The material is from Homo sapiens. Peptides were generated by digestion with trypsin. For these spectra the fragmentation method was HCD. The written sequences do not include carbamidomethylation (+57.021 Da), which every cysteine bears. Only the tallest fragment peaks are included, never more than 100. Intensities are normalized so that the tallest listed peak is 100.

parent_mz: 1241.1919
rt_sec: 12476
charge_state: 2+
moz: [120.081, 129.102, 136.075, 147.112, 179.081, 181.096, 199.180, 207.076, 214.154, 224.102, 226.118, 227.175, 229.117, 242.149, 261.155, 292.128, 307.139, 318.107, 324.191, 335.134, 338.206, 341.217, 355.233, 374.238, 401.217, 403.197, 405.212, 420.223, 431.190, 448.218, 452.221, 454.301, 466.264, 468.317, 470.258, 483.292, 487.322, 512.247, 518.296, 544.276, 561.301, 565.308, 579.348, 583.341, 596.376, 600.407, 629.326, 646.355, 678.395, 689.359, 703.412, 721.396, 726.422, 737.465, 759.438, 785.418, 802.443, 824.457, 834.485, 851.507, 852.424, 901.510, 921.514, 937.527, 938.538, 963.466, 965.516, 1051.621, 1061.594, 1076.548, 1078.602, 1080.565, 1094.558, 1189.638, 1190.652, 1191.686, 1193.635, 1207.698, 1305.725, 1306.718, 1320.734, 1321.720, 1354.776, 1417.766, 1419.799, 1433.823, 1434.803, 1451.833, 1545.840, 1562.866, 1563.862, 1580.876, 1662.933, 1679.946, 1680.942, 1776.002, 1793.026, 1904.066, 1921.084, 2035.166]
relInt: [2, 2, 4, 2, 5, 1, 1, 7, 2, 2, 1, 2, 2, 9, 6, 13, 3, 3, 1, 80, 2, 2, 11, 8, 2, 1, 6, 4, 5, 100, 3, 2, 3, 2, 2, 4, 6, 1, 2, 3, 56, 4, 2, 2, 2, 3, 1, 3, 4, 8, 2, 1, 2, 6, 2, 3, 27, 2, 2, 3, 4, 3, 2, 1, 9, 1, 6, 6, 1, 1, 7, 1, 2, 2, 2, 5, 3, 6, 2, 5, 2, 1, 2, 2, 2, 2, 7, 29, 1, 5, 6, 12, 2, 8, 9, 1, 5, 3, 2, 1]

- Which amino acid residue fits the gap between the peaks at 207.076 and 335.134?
  Gap 128.058: glutamine (Q), residue mass 128.059.

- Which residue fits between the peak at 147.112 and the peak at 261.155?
  A gap of 114.043 fits asparagine (N), residue mass 114.043.

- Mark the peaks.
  {"147.11": "y1", "261.16": "y2", "374.24": "y3", "487.32": "y4", "600.41": "y5", "737.47": "y6", "851.51": "y7", "938.54": "y8", "1051.62": "y9", "1354.78": "y12", "1451.83": "y13", "726.42": "y13++", "1580.88": "y14", "1679.95": "y15", "1793.03": "y16", "1921.08": "y17", "207.08": "b1", "335.13": "b2", "448.22": "b3", "561.30": "b4", "689.36": "b5", "802.44": "b6", "901.51": "b7", "129.10": "y1-H2O", "834.49": "y7-NH3", "921.51": "y8-NH3", "1433.82": "y13-H2O", "1434.80": "y13-NH3", "1562.87": "y14-H2O", "1776.00": "y16-NH3", "1904.07": "y17-NH3", "318.11": "b2-NH3", "431.19": "b3-NH3", "544.28": "b4-NH3", "785.42": "b6-NH3", "179.08": "a1", "307.14": "a2", "420.22": "a3", "199.18": "internal LL-CO", "214.15": "internal QL-CO", "227.18": "internal LL", "229.12": "internal VE", "242.15": "internal QL", "341.22": "internal QLV", "355.23": "internal QLL", "401.22": "internal PFGV", "452.22": "internal ISNH", "454.30": "internal LQLV", "468.32": "internal LLQL", "470.26": "internal QLVE", "483.29": "internal QLLQ", "120.08": "imm. F", "136.08": "imm. Y", "1563.86": "y14-H2O iso1", "1680.94": "y15 iso1"}

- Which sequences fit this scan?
  [+43.0058]-YQLLQLVEPFGVISNHLILNK 0.99